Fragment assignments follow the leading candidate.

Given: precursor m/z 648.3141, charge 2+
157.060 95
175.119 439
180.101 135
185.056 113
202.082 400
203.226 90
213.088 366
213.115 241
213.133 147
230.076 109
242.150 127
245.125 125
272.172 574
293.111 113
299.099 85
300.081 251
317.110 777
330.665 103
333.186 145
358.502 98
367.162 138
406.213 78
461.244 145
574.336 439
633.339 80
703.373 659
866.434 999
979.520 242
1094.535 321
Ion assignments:
mz,ion
866.434,y(7)
317.110,b(3)
703.373,y(6)
574.336,y(5)
175.119,y(1)
202.082,b(2)
1094.535,y(9)
300.081,b(3)-NH3
979.520,y(8)
461.244,y(4)
333.186,y(3)
242.150,internal LQ
245.125,y(2)-NH3
185.056,b(2)-NH3
293.111,internal YE
230.076,internal ND
299.099,b(3)-H2O
Peptide matches:
#1 SNDLYELQASR - 99%
Formula: C54H86N16O21 | Explained intensity: 72% | Cleavages seen: 8 of 10 | Taxon: Homo sapiens | Measured neutral mass: 1294.614 Da | Order not fixed by the main ion series: S1-N2, A9-S10

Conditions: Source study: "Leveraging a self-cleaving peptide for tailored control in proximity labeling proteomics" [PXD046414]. The analysed material came from Homo sapiens. Conditions of this sample: material: cells; extract: streptavidin pull-down of biotinylated proteins. Digestion was done with trypsin. The mass spectrometer used for acquisition was Q Exactive HF. These are deconvoluted peaks, so an ion of higher charge, the precursor included, can appear at its 1+ m/z.